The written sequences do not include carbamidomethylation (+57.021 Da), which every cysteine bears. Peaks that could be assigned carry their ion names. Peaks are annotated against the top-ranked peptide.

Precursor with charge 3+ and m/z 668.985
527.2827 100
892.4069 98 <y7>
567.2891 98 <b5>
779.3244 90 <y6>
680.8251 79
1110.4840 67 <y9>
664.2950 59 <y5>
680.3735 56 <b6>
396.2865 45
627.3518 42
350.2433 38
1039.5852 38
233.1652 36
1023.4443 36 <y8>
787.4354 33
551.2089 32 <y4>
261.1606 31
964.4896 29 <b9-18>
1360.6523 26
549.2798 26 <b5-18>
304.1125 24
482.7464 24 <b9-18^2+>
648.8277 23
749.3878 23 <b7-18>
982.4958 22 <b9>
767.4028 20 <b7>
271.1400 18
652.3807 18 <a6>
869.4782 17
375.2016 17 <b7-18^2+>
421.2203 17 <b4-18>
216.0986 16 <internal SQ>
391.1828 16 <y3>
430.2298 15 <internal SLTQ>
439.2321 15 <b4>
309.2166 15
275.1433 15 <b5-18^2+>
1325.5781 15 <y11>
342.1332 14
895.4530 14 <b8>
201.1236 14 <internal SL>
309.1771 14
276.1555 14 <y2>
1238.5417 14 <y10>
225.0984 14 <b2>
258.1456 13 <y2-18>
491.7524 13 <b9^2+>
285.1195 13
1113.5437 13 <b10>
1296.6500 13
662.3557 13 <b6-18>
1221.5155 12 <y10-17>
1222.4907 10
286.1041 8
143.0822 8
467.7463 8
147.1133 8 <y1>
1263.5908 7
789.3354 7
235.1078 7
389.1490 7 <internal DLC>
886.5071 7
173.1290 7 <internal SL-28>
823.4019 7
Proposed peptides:
  HSLTQISQSMLDLCDEK | near certain
Intensity explained: 59%
Bonds covered: 14 of 16
Measured neutral mass: 2003.933 Da

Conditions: The sample under study is from Homo sapiens. Sample conditions: strain: U2OS; treatment: hydroxyurea; time: 24 h; extract: His10-SUMO-2 conjugate purification (denaturing). Protein cleavage by trypsin. Acquired with HCD fragmentation.